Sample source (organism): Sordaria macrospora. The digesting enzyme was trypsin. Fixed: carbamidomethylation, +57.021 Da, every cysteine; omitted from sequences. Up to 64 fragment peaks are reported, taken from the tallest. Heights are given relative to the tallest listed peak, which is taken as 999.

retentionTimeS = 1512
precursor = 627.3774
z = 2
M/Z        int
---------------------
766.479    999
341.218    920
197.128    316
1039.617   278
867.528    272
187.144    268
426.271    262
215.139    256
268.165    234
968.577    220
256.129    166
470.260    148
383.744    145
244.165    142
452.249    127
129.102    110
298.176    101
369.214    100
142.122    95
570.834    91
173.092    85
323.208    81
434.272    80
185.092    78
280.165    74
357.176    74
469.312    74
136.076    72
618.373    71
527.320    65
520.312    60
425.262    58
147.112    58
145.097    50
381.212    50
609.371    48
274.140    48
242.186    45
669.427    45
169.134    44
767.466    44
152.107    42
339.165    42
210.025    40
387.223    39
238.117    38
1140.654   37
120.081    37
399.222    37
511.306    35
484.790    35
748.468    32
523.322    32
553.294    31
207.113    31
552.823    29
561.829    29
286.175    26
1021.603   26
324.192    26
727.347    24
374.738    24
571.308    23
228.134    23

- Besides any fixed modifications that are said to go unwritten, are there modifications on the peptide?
  Modifications to report: none.

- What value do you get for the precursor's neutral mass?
  1252.740 Da [(m/z − 1.00728) × 2].

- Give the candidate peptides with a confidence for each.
  LTATTPSLKPPK (99%)

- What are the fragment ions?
  129.102 = y1-H2O, 145.097 = internal TA-CO, 147.112 = y1, 173.092 = internal TA, 185.092 = internal PS, 187.144 = a2, 197.128 = b2-H2O, 215.139 = b2, 242.186 = internal LK, 244.165 = y2, 256.129 = internal TAT-H2O, 268.165 = b3-H2O, 274.140 = internal TAT, 280.165 = internal PSL-H2O, 286.175 = b3, 298.176 = internal PSL, 323.208 = y3-H2O, 324.192 = y3-NH3, 341.218 = y3, 369.214 = b4-H2O, 374.738 = y7-H2O 2+, 383.744 = y7 2+, 387.223 = b4, 399.222 = internal TPSL, 425.262 = y8-H2O 2+, 426.271 = internal PSLK, 434.272 = y8 2+, 469.312 = y4, 470.260 = b5-H2O, 484.790 = y9 2+, 511.306 = y10-H2O 2+, 520.312 = y10 2+, 523.322 = internal PSLKP, 561.829 = y11-H2O 2+, 570.834 = y11 2+, 618.373 = precursor-H2O 2+, 669.427 = y6, 748.468 = y7-H2O, 766.479 = y7, 867.528 = y8, 968.577 = y9, 1021.603 = y10-H2O, 1039.617 = y10, 1140.654 = y11

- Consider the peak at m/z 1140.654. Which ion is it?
  m/z 1140.654 is identified as y11, representing the last 11 residues (TATTPSLKPPK), charge 1+.